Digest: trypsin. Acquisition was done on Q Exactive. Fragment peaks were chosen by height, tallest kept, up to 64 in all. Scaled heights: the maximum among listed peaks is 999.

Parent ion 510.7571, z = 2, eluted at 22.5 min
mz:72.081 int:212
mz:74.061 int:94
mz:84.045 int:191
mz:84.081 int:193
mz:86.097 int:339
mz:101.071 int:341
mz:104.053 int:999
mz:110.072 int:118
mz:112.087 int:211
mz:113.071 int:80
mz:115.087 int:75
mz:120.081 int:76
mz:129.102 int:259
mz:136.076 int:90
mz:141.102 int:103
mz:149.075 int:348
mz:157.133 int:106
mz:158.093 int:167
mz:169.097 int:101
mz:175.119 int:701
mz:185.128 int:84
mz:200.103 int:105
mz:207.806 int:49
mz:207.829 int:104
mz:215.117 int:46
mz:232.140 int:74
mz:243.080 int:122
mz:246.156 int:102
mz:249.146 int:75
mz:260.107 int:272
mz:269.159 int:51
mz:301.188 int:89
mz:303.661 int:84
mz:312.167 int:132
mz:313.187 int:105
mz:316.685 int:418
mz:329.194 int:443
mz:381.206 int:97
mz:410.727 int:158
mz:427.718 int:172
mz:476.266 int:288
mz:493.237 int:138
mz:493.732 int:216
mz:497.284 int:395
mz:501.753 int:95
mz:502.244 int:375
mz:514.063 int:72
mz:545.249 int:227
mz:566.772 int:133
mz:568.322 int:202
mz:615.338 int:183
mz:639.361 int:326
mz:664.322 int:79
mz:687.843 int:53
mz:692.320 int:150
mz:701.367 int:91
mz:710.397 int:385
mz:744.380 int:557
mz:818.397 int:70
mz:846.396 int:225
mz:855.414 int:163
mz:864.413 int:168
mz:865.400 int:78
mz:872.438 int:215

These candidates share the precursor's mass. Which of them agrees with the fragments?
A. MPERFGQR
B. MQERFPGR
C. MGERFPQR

B, namely MQERFPGR. Count the b and y ions that match: 2 for A, 10 for B and 2 for C.

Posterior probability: 0.99
Annotated peaks:
84.045,Imm-E-H2O
101.071,Imm-Q
104.053,Imm-M
112.087,Imm-R-NH3
120.081,Imm-F
158.093,y1-NH3
175.119,y1
215.117,y2-NH3
232.140,y2
243.080,b2-NH3
260.107,b2
312.167,y3-NH3
316.685,y5++
329.194,y3
381.206,y6++
476.266,y4
501.753,p-H2O++
502.244,p-NH3++
545.249,b4
615.338,y5-NH3
664.322,a5
692.320,b5
744.380,y6-NH3
818.397,a7
846.396,b7
872.438,y7-NH3